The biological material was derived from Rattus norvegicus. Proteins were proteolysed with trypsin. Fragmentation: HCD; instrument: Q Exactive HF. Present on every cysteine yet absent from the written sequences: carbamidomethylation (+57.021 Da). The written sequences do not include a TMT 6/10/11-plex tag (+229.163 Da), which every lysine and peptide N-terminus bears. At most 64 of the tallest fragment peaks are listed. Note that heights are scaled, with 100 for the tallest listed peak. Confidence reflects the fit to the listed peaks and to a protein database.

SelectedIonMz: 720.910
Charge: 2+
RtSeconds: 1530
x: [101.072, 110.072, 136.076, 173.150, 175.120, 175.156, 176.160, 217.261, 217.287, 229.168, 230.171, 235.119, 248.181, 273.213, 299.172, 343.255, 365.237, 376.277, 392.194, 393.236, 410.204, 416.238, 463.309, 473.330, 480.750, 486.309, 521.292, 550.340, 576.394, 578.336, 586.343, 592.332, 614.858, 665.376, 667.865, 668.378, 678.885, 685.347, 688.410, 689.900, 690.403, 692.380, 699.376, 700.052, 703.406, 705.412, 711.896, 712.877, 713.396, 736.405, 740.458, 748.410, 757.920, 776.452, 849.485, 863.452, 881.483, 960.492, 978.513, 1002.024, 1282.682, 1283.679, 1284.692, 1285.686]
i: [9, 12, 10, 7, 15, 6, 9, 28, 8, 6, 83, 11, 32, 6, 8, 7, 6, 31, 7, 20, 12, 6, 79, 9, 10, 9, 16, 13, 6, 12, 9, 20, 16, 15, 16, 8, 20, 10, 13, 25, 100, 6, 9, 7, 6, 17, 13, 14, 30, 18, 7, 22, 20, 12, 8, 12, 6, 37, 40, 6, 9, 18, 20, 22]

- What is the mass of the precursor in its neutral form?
  By the relation M = (m/z − 1.00728) × 2, M is 1439.805 Da.

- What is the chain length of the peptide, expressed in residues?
  9 residues.

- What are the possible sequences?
  YQAIASN[Deamidated]SK
P(correct): 99%
Also possible: none found

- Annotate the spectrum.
  y1 +K: 376.277
y2 +S: 463.309
y3 +N[Deamidated]: 578.336
y5 +AS: 736.405
y6 +I: 849.485
b1 +Y: 393.236
b2 +Q: 521.292
b3 +A: 592.332
b4 +I: 705.412
b5 +A: 776.452
b7 +SN[Deamidated]: 978.513
a1: 365.237
imm. Q: 101.072
imm. Y: 136.076
tag ion: 230.171

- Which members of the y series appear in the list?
  y1, y2, y3, y5 and y6.

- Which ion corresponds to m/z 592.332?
  You are looking at b3 at m/z 592.332, which corresponds to the first 3 residues (YQA), charge 1+.